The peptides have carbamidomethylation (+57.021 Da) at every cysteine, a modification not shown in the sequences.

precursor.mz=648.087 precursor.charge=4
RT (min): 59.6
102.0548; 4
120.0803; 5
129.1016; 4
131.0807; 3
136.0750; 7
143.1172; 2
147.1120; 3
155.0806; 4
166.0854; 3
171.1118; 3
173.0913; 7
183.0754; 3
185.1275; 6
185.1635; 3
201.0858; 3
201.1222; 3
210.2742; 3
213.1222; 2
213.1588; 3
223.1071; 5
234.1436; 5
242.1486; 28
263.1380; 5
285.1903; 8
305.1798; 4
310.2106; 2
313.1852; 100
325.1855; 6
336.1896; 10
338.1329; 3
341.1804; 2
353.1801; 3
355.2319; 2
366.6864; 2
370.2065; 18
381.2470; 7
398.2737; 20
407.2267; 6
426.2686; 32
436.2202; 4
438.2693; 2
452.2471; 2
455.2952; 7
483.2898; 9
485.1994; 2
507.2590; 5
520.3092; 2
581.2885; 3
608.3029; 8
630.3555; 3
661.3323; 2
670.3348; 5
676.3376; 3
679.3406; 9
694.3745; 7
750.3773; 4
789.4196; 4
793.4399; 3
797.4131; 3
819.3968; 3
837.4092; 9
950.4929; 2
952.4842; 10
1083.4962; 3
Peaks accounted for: 242.15 = AGL internal | 952.48 = b9-18 | 837.41 = y9 | 679.34 = y7 | 608.30 = y6 | 173.09 = a2 | 136.08 = immonium Y | 670.33 = PDKESL internal | 507.26 = y5 | 234.14 = y2 | 789.42 = b8-18 | 750.38 = y8 | 129.10 = y1-18 | 436.22 = y4 | 102.05 = a1 | 305.18 = y3 | 183.08 = b2-18 | 201.09 = b2 | 676.34 = b7-18 | 353.18 = b4-18 | 147.11 = y1 | 819.40 = y9-18 | 950.49 = y10 | 661.33 = y7-18 | 341.18 = PDK internal | 452.25 = b5-18 | 366.69 = y8-18(2+)
Ranked matches: {"EAGLVSHIYPDKESLISAATAMASK": "high"}
Modified residues: none; Monoisotopic mass: 2588.3156 Da; Explained intensity: 32%; Bond coverage: 11 of 24; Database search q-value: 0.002; Stretches of unproven order: E1-A2, G3-L15

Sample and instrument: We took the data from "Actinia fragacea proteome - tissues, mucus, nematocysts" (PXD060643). The material is from Actinia fragacea. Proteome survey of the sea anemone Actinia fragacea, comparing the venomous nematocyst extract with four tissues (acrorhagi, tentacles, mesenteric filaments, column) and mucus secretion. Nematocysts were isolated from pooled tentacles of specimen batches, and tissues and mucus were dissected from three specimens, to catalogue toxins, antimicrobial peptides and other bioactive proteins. Recorded for this sample: extract: SDT buffer protein extract, trypsin digest. Protein digestion was performed with trypsin. Tandem mass spectra were obtained on Q Exactive HF.